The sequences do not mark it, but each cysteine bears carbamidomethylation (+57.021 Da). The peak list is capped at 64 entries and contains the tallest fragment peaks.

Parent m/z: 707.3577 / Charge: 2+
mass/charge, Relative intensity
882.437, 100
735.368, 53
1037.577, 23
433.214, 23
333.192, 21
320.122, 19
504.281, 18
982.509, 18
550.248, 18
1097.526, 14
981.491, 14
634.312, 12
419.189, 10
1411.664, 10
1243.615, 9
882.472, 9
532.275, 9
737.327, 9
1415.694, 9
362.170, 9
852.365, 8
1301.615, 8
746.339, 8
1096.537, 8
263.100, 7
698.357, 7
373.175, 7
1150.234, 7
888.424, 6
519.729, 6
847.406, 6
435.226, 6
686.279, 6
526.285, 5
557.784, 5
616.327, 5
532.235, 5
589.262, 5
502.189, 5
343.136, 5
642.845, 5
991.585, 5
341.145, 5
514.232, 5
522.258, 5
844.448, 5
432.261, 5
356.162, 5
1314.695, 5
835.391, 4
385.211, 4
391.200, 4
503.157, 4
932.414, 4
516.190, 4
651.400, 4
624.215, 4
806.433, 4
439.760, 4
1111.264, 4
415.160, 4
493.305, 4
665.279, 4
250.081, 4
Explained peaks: 263.100 -> internal FD, 320.122 -> internal GFD, 333.192 -> y2, 362.170 -> internal FDV, 432.261 -> y3, 433.214 -> b4, 504.281 -> a5, 532.275 -> b5, 634.312 -> y5, 698.357 -> prec-H2O²⁺, 735.368 -> y6, 882.437 -> y7, 981.491 -> y8, 1096.537 -> y9, 1243.615 -> y10
Rank 1: IGFDVFTDSVWK
Conf.: 99%
Also possible: nothing close
Modified residues: none
Molecular formula: C68H96N14O19
Calculated mass: 1412.6976 Da
Precursor mass error: +2.3 ppm
Cleavages seen: 8 of 11
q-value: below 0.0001

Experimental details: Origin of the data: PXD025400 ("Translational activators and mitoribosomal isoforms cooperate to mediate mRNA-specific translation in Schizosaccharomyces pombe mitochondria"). The specimen is from Schizosaccharomyces pombe 927. Sample conditions: material: mitochondria; extract: anti-cMyc immunoprecipitate. The protease used was trypsin. The instrument in this experiment was timsTOF Pro.